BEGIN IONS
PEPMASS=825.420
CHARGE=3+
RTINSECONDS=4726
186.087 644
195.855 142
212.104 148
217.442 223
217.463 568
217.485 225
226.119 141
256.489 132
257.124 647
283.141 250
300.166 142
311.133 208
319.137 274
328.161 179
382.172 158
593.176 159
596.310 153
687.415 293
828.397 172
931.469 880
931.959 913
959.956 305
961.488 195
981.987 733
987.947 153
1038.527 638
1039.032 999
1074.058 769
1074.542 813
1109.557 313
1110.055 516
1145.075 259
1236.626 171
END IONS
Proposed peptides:
1. ANAAALTPEQRDWTFDLLTGQR (90%)
Theoretical neutral mass: 2473.2350 Da; Intensity explained: 63%; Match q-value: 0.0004; Neutral mass: 2473.238 Da; Order not fixed by the main ion series: A1-N2, P8-D12, W13-D16, L17-R22
Fragment annotation:
186.087 b2
257.124 b3
300.166 a4
311.133 b4-NH3
328.161 b4
382.172 b5-NH3
596.310 b7-NH3
687.415 y6
828.397 b15-NH3²⁺
931.469 y15²⁺
981.987 y16²⁺
1038.527 y17²⁺
1039.032 y17²⁺ isotope
1074.058 y18²⁺
1109.557 y19²⁺
1110.055 y19²⁺ isotope
1145.075 y20²⁺
1236.626 y10

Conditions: Derived from Mus musculus. Experimental condition: strain: NRAS-mutated mouse melanoma cells; material: cultured melanoma cells; medium: HAM F-12 with 10% fetal bovine serum; extract: anti-ARAF immunoprecipitation, on-bead tryptic digest. Cleavage enzyme: trypsin. Instrument: Q Exactive HF-X (fragmentation by HCD).